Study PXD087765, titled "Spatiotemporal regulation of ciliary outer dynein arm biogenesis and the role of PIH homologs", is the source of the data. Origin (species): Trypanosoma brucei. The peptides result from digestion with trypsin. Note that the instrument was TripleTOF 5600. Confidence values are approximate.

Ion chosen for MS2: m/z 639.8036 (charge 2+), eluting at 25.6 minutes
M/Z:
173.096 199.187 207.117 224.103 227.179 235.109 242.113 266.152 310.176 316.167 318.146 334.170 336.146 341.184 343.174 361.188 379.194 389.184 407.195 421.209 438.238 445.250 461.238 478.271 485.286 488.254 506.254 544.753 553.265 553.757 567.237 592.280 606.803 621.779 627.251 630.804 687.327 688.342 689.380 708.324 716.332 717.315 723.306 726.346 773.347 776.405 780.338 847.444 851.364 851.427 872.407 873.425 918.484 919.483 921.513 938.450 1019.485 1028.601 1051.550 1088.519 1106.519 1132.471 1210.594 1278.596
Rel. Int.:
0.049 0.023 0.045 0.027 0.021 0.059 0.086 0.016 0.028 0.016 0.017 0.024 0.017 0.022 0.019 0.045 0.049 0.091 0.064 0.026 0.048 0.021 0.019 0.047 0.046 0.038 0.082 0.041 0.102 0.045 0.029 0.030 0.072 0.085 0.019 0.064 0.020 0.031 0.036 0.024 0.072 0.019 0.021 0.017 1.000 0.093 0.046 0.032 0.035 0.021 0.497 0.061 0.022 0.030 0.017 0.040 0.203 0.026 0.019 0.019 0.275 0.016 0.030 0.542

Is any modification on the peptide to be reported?
No reportable modification.

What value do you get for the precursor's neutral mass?
Computed: 1277.593 Da. Method: (m/z − 1.00728) × 2.

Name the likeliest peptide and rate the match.
ATSFVGYDQYK
Certainty: 0.99

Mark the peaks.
[(173.096, "b2"), (207.117, "int. SF-CO"), (235.109, "int. SF"), (242.113, "b3-H2O"), (310.176, "y2"), (379.194, "a4"), (389.184, "b4-H2O"), (407.195, "b4"), (421.209, "y3-NH3"), (438.238, "y3"), (478.271, "a5"), (488.254, "b5-H2O"), (506.254, "b5"), (544.753, "y9-H2O 2+"), (553.265, "y4"), (553.757, "y9 2+"), (630.804, "parent-H2O 2+"), (708.324, "b7-H2O"), (716.332, "y5"), (726.346, "b7"), (773.347, "y6"), (872.407, "y7"), (873.425, "y7 isotope"), (1019.485, "y8"), (1088.519, "y9-H2O"), (1106.519, "y9"), (1132.471, "b10"), (1278.596, "parent")]

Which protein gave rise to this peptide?
ATP-grasp domain-containing protein (Tb11.02.5560, Q384P9), residues 483 to 493.